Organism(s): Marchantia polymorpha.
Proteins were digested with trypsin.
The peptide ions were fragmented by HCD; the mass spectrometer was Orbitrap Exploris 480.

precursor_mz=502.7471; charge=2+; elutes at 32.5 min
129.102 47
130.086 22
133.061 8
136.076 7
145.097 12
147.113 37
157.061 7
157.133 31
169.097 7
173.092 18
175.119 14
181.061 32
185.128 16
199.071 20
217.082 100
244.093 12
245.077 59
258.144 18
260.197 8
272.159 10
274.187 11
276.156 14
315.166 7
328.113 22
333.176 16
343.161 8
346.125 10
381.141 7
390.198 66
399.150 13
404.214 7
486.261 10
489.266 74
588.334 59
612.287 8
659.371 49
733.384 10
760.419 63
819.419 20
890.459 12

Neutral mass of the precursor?
1003.480 Da [(m/z − 1.00728) × 2].

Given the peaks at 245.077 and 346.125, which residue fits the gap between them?
The interval measures 101.048 and matches threonine (T), residue mass 101.048.

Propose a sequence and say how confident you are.
DETAVVGGEK (almost certain, 99%)

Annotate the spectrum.
129.102  y1-H2O
130.086  y1-NH3
145.097  TA-CO internal
147.113  y1
173.092  TA internal
217.082  a2
244.093  GGE internal
245.077  b2
258.144  y2-H2O
276.156  y2
315.166  y3-H2O
328.113  b3-H2O
333.176  y3
343.161  VGGE internal
346.125  b3
390.198  y4
399.150  b4-H2O
489.266  y5
588.334  y6
659.371  y7
760.419  y8
Apparently also in the isolation window: IASSLQAADK/2 at m/z 502.27, with b2 185.128, b3 272.159, y4 404.214, y8 819.419, y9 890.459